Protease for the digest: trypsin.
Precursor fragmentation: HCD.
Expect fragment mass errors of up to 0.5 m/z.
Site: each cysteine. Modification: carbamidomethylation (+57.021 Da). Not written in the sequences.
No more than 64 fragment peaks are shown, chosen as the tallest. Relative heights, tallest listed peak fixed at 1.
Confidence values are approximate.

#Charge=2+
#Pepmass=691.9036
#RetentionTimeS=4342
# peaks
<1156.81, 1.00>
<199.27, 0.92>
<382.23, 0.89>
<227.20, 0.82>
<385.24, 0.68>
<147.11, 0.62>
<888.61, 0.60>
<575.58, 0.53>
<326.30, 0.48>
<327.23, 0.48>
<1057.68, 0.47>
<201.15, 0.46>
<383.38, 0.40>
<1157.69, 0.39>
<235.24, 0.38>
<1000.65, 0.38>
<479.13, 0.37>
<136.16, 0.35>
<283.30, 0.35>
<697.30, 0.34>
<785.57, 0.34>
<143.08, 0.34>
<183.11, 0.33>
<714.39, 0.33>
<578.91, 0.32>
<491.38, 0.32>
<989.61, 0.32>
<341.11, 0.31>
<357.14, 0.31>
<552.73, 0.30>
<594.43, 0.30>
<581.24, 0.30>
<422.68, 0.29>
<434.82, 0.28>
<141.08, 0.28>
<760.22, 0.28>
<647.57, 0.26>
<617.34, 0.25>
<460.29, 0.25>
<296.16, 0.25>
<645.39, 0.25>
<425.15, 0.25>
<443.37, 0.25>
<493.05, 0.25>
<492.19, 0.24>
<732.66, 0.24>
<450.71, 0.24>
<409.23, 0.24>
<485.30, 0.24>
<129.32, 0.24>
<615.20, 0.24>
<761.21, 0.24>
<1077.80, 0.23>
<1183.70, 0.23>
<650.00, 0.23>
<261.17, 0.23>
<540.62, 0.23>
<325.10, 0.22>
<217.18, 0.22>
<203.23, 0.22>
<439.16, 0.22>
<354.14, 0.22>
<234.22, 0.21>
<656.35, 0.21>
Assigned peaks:
- 199.27: a2
- 227.20: b2
- 326.30: b3
- 578.91: y12(2+)
- 617.34: y5
- 714.39: y6
- 785.57: y7
- 1000.65: y10
- 1057.68: y11
- 1156.81: y12
- 1157.69: y12 13C
Likeliest peptide: LIVGGSAAPESLIR
Reliability: good
PTMs: none | Molecular formula: C61H107N17O19 | Mass error: -0.2 ppm | Matched intensity: 25% | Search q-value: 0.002 | Source protein: Medium-chain fatty acid--CoA ligase (DR_2507, Q9RRI3) | Position in protein: 335-348 | Residues whose order the peaks leave open: G5-A7, E10-R14